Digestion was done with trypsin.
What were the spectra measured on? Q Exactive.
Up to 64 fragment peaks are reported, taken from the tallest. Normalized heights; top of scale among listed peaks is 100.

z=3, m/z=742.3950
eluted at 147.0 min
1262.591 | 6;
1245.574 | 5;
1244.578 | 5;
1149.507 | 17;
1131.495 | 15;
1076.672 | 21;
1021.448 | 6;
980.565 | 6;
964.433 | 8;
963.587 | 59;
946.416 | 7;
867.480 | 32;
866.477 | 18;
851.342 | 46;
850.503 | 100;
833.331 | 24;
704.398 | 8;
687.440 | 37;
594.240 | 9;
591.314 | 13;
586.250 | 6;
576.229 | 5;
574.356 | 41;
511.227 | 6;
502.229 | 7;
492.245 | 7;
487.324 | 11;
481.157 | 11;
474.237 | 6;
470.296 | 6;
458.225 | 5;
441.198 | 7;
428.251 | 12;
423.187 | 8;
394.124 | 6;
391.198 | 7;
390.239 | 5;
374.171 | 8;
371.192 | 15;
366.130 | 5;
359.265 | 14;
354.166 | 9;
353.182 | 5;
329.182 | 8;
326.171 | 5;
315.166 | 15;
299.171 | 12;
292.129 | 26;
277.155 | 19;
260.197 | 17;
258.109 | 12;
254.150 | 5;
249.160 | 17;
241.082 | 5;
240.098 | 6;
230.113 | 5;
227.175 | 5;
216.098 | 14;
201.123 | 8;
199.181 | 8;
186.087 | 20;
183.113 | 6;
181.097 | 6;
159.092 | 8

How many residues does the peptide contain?
The peptide is 19 residues long.

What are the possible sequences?
QEISYDDLGQLIYLSQVLK
Match probability: 0.99
Runners-up: none close

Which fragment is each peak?
260.197 is y2, 359.265 is y3, 487.324 is y4, 574.356 is y5, 687.440 is y6, 850.503 is y7, 963.587 is y8, 1076.672 is y9, 258.109 is b2, 371.192 is b3, 458.225 is b4, 851.342 is b7, 964.433 is b8, 1021.448 is b9, 1149.507 is b10, 1262.591 is b11, 470.296 is y4-NH3, 240.098 is b2-H2O, 241.082 is b2-NH3, 353.182 is b3-H2O, 354.166 is b3-NH3, 441.198 is b4-NH3, 833.331 is b7-H2O, 946.416 is b8-H2O, 1131.495 is b10-H2O, 1244.578 is b11-H2O, 1245.574 is b11-NH3, 230.113 is a2, 183.113 is internal IS-H2O, 186.087 is internal GQ, 199.181 is internal LI-CO, 201.123 is internal IS, 216.098 is internal SQ, 227.175 is internal LI, 249.160 is internal IY-CO, 277.155 is internal IY, 299.171 is internal LGQ, 315.166 is internal SQV, 329.182 is internal LSQ, 366.130 is internal SYD, 390.239 is internal LIY, 394.124 is internal YDD, 428.251 is internal LSQV, 481.157 is internal SYDD, 492.245 is internal YLSQ

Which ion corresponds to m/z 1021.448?
The peak at m/z 1021.448 is assigned to b9, which represents the first 9 residues (QEISYDDLG), charge 1+.

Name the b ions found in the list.
b2, b3, b4, b7, b8, b9, b10 and b11.

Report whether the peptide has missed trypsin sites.
Missed cleavages: none.

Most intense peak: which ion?
The m/z 850.503 peak is y7, meaning the last 7 residues (YLSQVLK), charge 1+.